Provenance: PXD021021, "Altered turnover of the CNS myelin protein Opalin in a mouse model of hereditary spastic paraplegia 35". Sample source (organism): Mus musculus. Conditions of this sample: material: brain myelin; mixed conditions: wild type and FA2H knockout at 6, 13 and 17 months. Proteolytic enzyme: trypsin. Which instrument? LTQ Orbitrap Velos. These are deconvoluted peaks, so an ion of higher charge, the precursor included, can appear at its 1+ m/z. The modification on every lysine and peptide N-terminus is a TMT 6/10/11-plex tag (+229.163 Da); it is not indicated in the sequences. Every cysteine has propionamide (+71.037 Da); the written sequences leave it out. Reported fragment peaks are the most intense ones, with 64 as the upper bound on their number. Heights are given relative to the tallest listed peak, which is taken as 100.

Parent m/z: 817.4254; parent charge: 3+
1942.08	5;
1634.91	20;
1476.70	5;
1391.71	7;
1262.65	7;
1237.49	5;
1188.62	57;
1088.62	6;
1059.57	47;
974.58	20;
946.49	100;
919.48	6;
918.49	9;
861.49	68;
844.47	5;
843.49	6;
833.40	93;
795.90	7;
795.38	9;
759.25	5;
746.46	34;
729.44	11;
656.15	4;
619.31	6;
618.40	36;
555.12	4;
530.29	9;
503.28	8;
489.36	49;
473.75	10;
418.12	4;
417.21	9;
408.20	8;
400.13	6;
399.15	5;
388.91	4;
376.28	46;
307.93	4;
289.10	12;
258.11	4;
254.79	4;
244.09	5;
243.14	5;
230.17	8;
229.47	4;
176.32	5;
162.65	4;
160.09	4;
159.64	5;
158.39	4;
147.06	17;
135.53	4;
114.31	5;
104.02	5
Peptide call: SWDTNLIECNLDQELK
ID confidence: 99%
Formula: C101[13C]8H174N24[15N]2O35S | Calculated mass: 2449.2565 Da | Error: -0.9 ppm | Cleavages seen: 12 of 15 | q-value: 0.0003 | Source protein: Microtubule-associated protein 1B (Map1b, P14873) | Residues: 65-80 | Precursor neutral mass: 2449.254 Da
Assigned peaks: {"y1": 376.28, "y2": 489.36, "y3": 618.40, "y4": 746.46, "y5": 861.49, "y6": 974.58, "y7": 1088.62, "y8": 1262.65, "y9": 1391.71, "b2": 503.28, "b5": 833.40, "b6": 946.49, "b7": 1059.57, "b8": 1188.62, "b10": 1476.70, "y4-NH3": 729.44, "a6": 918.49, "internal-IE": 243.14, "internal-DQ": 244.09, "internal-QE": 258.11, "internal-CN": 289.10, "cleaved tag": 230.17}